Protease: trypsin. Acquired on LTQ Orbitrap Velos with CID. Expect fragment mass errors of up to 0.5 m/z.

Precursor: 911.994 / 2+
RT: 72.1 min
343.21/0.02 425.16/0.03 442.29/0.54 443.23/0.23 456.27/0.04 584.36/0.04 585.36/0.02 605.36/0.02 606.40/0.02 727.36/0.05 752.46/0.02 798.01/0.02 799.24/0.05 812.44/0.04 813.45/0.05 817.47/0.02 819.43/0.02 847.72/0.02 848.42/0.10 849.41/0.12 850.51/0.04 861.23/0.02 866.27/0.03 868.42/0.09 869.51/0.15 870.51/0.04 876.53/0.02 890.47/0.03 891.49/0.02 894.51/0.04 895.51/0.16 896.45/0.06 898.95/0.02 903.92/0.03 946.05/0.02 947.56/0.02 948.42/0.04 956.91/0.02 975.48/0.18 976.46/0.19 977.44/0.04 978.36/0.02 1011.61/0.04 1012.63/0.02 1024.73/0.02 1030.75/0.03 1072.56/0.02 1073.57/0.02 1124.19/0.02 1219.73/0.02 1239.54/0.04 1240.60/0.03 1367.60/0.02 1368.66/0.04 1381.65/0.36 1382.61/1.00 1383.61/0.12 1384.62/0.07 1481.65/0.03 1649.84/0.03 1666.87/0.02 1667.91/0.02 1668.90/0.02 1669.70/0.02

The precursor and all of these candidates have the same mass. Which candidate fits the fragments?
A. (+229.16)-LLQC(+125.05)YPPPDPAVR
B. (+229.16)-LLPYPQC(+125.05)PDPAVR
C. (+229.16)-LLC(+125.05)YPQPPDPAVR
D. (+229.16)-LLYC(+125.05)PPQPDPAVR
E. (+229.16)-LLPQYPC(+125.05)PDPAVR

A fits best. Matches among the b and y ions: 13 for A, 6 for B, 8 for C, 7 for D and 5 for E.

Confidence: 0.99
Ion assignments: y4 at 442.29, y8 at 848.42, y9 +Y at 1011.61, y10 +C(+125.05) at 1239.54, b1 +(+229.16)-L at 343.21, b2 +L at 456.27, b3 +Q at 584.36, b4 +C(+125.05) at 812.44, b5 +Y at 975.48, b6 +P at 1072.56, b9 +PPD at 1381.65, a5 at 947.56, y9 13C at 1012.63, y10 13C at 1240.60